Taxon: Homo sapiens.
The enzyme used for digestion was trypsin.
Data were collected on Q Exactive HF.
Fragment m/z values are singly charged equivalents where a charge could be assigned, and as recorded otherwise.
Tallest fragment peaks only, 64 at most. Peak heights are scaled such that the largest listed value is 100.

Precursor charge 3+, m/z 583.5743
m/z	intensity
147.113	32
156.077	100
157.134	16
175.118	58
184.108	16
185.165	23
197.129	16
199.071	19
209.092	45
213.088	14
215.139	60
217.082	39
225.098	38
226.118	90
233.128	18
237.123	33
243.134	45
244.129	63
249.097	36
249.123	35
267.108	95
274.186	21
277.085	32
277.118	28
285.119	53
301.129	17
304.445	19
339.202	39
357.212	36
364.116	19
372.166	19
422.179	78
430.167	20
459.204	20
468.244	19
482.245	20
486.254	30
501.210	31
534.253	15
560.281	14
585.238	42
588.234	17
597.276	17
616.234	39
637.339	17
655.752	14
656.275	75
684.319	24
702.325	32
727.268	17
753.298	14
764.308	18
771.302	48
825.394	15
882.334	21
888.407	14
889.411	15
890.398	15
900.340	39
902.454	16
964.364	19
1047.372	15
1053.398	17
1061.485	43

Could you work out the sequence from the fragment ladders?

Precursor: m/z 583.5743; charge: 3+; neutral mass: 1747.701 Da.

From a start of water plus a proton (19.018), the y ions read from the C-terminal end:
y1 156.077: +137.059 = H
y2 285.119: +129.042 = E
y3 422.179: +137.060 = H
y4 585.238: +163.059 = Y
y5 656.275: +71.037 = A
y6 771.302: +115.027 = D
y7 900.340: +129.038 = E
y8 1047.372: +147.032 = M(+15.99)
Gap between the last y ion and the whole peptide (MH+): 701.34 = an unresolved gap

The b series is read from the N-terminus and starts from a proton (1.007):
b2 244.129: +243.122 = a gap consistent with D + K, or R + S
b3 357.212: +113.083 = L/I
b4 486.254: +129.042 = E
b6 702.325: +216.071 = a gap consistent with D + T, or E + S

Partial sequence: [gap 243.122]LE[gap 216.071]M(ox)EDAYHEH. Read L as L or I.

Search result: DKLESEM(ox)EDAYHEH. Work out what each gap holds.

Gap 243.122 -> DK (243.122)
Gap 216.071 -> SE (216.075)
Its calculated mass is 1747.700 Da, and the precursor gives 1747.701.

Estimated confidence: high
Fragment assignments: 156.077 y1, 285.119 y2, 422.179 y3, 585.238 y4, 656.275 y5, 771.302 y6, 900.340 y7, 1047.372 y8, 753.298 y12^2, 244.129 b2, 357.212 b3, 486.254 b4, 702.325 b6, 267.108 y2-18, 882.334 y7-18, 226.118 b2-18, 339.202 b3-18, 468.244 b4-18, 684.319 b6-18, 655.752 b11-17^2, 199.071 int ES-18, 215.139 int LE-28, 217.082 int ES, 243.134 int LE, 277.085 int EM(ox), 301.129 int YH, 364.116 int SEM(ox), 372.166 int AYH, 430.167 int YHE, 459.204 int LESE, 501.210 int AYHE